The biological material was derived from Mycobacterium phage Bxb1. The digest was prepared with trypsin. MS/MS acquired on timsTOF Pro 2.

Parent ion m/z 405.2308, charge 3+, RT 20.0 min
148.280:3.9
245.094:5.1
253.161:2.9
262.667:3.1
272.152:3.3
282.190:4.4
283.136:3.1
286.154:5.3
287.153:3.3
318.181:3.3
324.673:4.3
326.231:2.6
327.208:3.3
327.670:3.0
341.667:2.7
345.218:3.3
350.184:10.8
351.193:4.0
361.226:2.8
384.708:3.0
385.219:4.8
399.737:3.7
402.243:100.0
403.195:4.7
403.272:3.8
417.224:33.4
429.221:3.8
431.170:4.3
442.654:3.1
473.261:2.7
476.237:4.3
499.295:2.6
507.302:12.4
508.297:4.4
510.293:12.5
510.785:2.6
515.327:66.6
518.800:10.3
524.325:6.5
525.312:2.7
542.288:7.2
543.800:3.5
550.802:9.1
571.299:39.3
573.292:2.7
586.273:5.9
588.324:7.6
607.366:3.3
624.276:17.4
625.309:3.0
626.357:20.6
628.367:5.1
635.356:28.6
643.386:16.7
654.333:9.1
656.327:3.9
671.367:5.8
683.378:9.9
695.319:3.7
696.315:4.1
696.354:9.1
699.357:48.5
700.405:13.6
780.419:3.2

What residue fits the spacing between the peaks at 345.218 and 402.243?
The peaks are 57.025 apart, matching glycine (G) with residue mass 57.021.

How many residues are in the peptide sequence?
The peptide has 11 residues.

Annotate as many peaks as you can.
internal-M(ox)P	245.094
b2-NH3	253.161
internal-PGQ	283.136
b5++	286.154
b6-NH3++	341.667
y3	345.218
b6++	350.184
y4-NH3	385.219
y4	402.243
b3	417.224
b5-CH4SO	507.302
y5	515.327
y10-CH4SO++	518.800
y10-NH3++	542.288
y10++	550.802
b5	571.299
y6-NH3	626.357
b6-CH4SO	635.356
y6	643.386
a6	671.367
y7-NH3	683.378
b6	699.357
y7	700.405

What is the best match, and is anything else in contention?
IRM(ox)PGQIGGLR - 99%

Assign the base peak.
The ion at m/z 402.243 is y4, corresponding to the last 4 residues (GGLR), charge 1+.

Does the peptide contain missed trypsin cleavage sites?
missed=1; after R2.